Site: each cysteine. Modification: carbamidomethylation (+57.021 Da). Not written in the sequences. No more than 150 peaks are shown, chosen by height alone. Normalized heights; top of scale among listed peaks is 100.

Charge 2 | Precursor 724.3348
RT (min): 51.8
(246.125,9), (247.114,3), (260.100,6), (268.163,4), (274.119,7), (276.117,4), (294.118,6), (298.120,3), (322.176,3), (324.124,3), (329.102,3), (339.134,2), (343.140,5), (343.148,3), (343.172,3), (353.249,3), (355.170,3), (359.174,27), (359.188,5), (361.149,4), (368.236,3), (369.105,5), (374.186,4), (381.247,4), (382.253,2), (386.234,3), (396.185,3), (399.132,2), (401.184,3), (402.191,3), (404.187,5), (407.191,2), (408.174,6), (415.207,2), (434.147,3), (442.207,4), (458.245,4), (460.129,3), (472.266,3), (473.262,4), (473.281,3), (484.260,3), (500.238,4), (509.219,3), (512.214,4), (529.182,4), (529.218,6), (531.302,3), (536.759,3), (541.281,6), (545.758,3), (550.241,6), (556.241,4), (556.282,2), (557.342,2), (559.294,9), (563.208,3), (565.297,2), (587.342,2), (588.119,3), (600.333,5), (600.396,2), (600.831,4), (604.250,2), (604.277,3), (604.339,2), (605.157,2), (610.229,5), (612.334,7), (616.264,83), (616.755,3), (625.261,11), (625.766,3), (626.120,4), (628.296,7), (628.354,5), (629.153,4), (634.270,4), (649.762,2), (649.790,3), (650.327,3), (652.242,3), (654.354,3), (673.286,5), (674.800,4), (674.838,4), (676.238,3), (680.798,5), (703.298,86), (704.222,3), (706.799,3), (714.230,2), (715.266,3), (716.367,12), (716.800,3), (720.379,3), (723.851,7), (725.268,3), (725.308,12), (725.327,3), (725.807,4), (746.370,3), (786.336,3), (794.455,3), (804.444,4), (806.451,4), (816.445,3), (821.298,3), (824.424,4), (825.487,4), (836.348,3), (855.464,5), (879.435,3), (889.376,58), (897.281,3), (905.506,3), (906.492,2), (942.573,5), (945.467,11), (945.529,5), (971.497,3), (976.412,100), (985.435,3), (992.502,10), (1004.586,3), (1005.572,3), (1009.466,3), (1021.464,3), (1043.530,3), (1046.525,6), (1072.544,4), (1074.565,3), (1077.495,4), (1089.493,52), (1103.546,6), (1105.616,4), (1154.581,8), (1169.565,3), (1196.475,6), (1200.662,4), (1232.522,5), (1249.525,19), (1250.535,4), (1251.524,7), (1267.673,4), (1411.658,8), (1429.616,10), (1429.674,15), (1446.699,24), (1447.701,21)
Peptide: VVCLSWSPDNDR
ID confidence: very strong, 99%
Chemical formula: C61H94N18O21S; Theoretical neutral mass: 1446.6562 Da; Precursor mass error: -0.8 ppm; Share of listed intensity explained: 47%; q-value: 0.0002; Observed mass: 1446.655 Da
Ion assignments: y3 = 404.187, y5 = 616.264, y6 = 703.298, y7 = 889.376, y8 = 976.412, y9 = 1089.493, y10 = 1249.525, y10++ = 625.261, y11++ = 674.800, b3 = 359.174, b5 = 559.294, y6-H2O++ = 343.148, y10-NH3++ = 616.755, b5-H2O = 541.281, CL-CO internal = 246.125, CL internal = 274.119, SWS-H2O internal = 343.140, SWS internal = 361.149, y10++ 13C = 625.766, y10 13C = 1250.535

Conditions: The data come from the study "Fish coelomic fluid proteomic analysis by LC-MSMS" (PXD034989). Proteins were proteolysed with trypsin. Source instrument: timsTOF Pro.